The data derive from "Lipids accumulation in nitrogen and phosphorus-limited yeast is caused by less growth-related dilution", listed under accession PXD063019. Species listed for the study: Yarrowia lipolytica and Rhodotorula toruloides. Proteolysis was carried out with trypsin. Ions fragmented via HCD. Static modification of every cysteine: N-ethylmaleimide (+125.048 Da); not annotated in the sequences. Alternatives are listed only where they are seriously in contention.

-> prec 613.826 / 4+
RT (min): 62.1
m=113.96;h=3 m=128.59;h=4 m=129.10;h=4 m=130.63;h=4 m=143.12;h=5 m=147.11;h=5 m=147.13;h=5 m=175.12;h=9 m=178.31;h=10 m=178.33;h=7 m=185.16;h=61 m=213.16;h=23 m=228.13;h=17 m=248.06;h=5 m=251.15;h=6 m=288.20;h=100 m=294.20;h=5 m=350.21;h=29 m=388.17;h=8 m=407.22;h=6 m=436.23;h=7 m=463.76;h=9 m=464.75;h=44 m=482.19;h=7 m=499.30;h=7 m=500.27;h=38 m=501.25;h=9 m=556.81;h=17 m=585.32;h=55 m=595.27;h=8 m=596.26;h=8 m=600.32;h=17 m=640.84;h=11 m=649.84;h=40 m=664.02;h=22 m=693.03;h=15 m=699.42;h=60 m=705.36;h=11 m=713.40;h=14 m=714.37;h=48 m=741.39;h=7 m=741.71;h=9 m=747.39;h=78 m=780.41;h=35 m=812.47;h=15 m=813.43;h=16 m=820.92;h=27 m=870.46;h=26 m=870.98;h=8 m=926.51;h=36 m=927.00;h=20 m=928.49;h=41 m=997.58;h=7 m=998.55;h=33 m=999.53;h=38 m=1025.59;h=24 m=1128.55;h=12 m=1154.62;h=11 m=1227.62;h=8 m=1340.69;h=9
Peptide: IVYSHLVNVEEGLAGGDPIRGEK
Confidence: firm, 99%
Molecular formula: C108H174N30O35
Intensity explained: 75%
Cleavages seen: 17 of 22
Precursor neutral mass: 2451.275 Da
Order not shown by the fragments: G16-D17, P18-E22
Peak identities: 147.11 -> y1 +K; 699.42 -> y6; 350.21 -> y6²⁺; 436.23 -> y8²⁺ +GD; 928.49 -> y9 +G; 464.75 -> y9²⁺; 999.53 -> y10 +A; 500.27 -> y10²⁺; 556.81 -> y11²⁺ +L; 585.32 -> y12²⁺ +G; 649.84 -> y13²⁺ +E; 714.37 -> y14²⁺ +E; 820.92 -> y16²⁺ +NV; 870.46 -> y17²⁺ +V; 927.00 -> y18²⁺ +L; 664.02 -> y19³⁺ +H; 693.03 -> y20³⁺ +S; 747.39 -> y21³⁺ +Y; 780.41 -> y22³⁺ +V; 213.16 -> b2 +IV; 600.32 -> b5 +YSH; 713.40 -> b6 +L; 812.47 -> b7 +V; 926.51 -> b8 +N; 463.76 -> b8²⁺; 1025.59 -> b9 +V; 1154.62 -> b10 +E; 1340.69 -> b12 +EG; 129.10 -> y1-H2O; 640.84 -> y13-H2O²⁺; 705.36 -> y14-H2O²⁺; 185.16 -> a2; 251.15 -> HL internal; 388.17 -> YSH internal; 501.25 -> YSHL internal